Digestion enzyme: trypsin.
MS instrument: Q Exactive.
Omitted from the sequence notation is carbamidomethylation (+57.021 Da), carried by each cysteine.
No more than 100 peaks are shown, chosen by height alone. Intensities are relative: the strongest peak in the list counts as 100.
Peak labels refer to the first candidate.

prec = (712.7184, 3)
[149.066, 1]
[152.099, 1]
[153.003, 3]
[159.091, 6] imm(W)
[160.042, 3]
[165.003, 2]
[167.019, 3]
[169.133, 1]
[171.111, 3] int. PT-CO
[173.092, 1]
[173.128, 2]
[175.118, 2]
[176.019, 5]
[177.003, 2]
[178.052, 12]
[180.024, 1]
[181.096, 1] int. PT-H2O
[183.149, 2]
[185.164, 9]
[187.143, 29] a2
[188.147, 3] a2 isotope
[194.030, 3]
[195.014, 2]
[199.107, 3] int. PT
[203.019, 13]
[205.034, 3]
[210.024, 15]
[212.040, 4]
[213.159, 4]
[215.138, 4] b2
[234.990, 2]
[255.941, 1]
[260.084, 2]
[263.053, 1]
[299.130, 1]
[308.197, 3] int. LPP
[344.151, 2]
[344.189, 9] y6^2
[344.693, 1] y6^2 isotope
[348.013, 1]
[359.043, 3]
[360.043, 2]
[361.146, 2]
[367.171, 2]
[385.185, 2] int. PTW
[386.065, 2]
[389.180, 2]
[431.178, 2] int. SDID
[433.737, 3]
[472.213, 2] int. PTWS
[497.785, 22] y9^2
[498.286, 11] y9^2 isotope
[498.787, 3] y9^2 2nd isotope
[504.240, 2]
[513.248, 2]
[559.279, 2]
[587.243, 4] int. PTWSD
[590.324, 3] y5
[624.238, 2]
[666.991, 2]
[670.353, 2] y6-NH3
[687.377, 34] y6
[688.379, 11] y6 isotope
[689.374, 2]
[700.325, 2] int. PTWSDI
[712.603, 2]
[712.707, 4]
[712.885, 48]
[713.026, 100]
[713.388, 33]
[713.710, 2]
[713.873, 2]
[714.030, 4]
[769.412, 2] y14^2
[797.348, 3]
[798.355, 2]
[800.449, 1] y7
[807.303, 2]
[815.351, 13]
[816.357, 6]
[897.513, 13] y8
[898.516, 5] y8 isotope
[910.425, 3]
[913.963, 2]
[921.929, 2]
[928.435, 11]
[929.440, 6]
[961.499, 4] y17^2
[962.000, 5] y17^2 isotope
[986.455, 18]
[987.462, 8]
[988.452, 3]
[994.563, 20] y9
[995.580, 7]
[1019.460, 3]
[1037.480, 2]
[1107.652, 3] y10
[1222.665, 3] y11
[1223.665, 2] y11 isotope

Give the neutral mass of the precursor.
2135.133 Da = 3 × (m/z − 1.00728).

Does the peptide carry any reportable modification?
No, nothing to report.

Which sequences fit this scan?
TLPTWSDIDLPPIPSAERK
Assignment confidence: confident

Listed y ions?
y5, y6, y7, y8, y9, y10, y11, y14 and y17.

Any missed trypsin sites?
missed=1; after R18.

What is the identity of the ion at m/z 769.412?
Identity of m/z 769.412: y14^2 - the last 14 residues (SDIDLPPIPSAERK), charge 2+.